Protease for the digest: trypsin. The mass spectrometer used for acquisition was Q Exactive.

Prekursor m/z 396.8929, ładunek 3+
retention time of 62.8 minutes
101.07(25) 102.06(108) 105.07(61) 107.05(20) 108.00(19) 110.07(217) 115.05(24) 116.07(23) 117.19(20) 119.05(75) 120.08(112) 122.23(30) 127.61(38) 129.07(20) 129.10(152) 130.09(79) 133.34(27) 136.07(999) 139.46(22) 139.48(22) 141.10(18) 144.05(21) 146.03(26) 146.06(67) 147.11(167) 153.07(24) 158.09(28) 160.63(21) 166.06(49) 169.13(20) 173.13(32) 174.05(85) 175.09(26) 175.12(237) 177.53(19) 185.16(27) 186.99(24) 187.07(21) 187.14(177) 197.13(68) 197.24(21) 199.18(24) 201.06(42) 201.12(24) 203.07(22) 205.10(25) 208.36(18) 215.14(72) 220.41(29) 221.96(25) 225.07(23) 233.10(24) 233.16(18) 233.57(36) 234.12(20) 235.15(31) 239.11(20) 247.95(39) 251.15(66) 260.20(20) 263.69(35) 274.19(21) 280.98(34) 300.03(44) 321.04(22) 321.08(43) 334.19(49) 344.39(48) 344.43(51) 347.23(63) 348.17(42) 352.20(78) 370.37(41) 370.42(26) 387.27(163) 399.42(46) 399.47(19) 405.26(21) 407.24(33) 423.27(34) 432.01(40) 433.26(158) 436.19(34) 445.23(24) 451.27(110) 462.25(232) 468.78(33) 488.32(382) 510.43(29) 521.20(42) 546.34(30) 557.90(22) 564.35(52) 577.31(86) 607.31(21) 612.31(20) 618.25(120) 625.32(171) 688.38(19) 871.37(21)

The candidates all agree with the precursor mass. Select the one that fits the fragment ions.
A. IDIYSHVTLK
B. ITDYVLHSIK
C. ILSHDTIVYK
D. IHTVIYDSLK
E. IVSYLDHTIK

Pick D, IHTVIYDSLK.

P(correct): 99%
Ions assigned:
136.07 Y immonium
462.25 y4
110.07 H immonium
625.32 y5
147.11 y1
433.26 b4-H2O
129.10 y1-H2O
451.27 b4
130.09 y1-NH3
352.20 b3
251.15 b2
347.23 y3
564.35 b5
334.19 b3-H2O
423.27 a4
546.34 b5-H2O
445.23 y4-NH3
607.31 y5-H2O
260.20 y2